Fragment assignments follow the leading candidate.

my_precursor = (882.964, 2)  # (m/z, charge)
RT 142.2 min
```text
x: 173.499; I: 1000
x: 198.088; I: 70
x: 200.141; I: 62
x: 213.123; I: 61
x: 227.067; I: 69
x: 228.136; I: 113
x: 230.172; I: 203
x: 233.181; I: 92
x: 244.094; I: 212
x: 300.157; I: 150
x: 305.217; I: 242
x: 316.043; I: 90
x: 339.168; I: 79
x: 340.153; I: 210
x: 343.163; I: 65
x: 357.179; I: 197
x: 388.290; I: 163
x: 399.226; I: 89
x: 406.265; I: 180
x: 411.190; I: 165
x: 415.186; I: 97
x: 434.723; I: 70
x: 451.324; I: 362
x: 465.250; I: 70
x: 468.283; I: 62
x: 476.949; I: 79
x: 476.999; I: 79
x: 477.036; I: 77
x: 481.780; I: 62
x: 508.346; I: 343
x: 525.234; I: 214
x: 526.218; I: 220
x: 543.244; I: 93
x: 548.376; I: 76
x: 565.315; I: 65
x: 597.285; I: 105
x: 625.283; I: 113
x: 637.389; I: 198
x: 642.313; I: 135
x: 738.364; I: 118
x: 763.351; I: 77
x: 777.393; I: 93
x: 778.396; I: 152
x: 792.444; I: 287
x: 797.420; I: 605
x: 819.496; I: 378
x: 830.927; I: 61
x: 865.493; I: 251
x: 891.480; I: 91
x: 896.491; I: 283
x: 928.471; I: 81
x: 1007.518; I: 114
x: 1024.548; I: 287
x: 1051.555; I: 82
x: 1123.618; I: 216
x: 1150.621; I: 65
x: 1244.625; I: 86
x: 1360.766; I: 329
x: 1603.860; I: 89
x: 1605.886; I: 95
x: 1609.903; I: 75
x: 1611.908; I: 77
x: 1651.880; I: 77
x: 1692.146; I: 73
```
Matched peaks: y1+ (451.324) | y2+ (508.346) | y3+ (637.389) | y4+ (797.420) | y5+ (896.491) | y6+ (1024.548) | y7+ (1123.618) | b2+ (244.094) | b3+ (357.179) | b5+ (543.244) | b6+ (642.313) | y6-NH3+ (1007.518) | b2-NH3+ (227.067) | b3-H2O+ (339.168) | b3-NH3+ (340.153) | b4-NH3+ (411.190) | b5-H2O+ (525.234) | b5-NH3+ (526.218) | b6-NH3+ (625.283) | internal VQ-CO (200.141) | internal VQ (228.136) | internal DLA (300.157) | internal LADV (399.226) | internal DLAD (415.186) | tag ion (305.217)
Proposed peptides:
1. QDLADVVQVC(cam)EGK(tmtpro) | high
Modifications: carbamidomethylation on C10 and a TMTpro tag on K13
Formula: C68[13C]7H126N18[15N]2O26S
Theoretical neutral mass: 1763.9048 Da
Cleavages seen: 10 of 12
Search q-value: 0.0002
Protein: Cytoplasmic dynein 1 heavy chain 1 (Dync1h1, Q9JHU4)
Organism: Mus musculus

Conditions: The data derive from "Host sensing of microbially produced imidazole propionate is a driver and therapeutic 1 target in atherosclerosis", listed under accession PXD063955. This sample is of Mus musculus origin. Digest: trypsin. For these measurements the instrument was Orbitrap Fusion and fragmentation was done by HCD.